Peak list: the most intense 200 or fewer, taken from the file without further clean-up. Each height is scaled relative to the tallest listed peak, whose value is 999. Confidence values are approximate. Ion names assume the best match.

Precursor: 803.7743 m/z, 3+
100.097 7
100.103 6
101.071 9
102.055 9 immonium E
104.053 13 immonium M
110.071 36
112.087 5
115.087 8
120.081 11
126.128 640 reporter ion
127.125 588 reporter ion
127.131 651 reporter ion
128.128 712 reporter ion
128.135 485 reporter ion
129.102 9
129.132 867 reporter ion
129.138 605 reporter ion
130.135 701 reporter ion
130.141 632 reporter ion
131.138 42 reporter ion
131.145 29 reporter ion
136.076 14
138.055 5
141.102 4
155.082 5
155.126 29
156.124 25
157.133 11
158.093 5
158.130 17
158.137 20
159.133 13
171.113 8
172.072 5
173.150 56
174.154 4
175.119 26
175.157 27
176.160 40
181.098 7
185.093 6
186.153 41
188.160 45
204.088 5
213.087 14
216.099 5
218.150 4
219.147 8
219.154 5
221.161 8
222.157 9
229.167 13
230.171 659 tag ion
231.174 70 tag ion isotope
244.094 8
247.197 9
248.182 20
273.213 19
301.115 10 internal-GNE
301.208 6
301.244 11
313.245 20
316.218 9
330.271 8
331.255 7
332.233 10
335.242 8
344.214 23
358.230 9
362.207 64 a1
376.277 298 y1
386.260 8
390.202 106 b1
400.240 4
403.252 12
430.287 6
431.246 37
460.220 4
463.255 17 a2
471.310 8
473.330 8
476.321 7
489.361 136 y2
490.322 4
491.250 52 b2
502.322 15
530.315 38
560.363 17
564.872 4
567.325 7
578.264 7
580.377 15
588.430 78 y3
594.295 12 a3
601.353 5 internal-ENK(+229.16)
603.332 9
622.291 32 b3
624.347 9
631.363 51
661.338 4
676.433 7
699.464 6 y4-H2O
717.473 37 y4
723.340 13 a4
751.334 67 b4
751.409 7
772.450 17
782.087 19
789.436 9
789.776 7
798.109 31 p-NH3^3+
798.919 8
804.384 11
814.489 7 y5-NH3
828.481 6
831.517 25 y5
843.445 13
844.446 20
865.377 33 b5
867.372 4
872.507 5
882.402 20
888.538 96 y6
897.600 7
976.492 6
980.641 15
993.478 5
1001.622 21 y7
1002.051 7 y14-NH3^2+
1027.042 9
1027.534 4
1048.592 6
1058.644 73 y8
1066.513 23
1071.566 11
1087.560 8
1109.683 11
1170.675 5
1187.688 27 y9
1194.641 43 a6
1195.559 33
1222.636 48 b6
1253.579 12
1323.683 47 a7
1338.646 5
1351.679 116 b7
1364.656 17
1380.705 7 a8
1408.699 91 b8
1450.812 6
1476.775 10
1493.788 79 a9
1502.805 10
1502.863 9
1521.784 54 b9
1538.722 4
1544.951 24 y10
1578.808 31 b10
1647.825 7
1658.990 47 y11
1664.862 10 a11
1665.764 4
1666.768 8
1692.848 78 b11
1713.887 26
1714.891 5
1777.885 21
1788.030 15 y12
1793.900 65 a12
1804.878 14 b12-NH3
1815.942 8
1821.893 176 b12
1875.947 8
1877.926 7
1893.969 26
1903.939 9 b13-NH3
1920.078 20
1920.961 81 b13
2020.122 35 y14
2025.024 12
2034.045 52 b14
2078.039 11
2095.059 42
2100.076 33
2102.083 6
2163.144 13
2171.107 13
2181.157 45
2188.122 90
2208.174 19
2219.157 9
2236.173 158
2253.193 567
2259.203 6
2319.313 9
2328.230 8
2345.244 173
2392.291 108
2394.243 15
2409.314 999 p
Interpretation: (+229.16)-C(+57.02)TMENK(+229.16)EGLGNEVLK(+229.16)
ID confidence: 99%
Chemical formula: C94[13C]12H180N23[15N]3O32S2 | Calculated mass: 2408.3012 Da | Matched intensity: 78% | Bonds covered: 14 of 14 | From protein: NBAS subunit of NRZ tethering complex (NBAS, A2RRP1) | Species: Homo sapiens | Stretches of unproven order: none

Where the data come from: The sample is from Homo sapiens. Experimental condition: strain: iPSC line with NKX2-1 GFP and SFTPC tdTomato reporters; material: iPSC-derived alveolar epithelial type 2 cells; genotype: doxycycline-inducible KRAS G12D in AAVS1; extract: whole proteome; tmt mix: doxycycline vs vehicle. Proteolytic enzyme: trypsin. These spectra were measured on Q Exactive HF-X. The software merged each recognised isotope cluster into one peak at charge 1.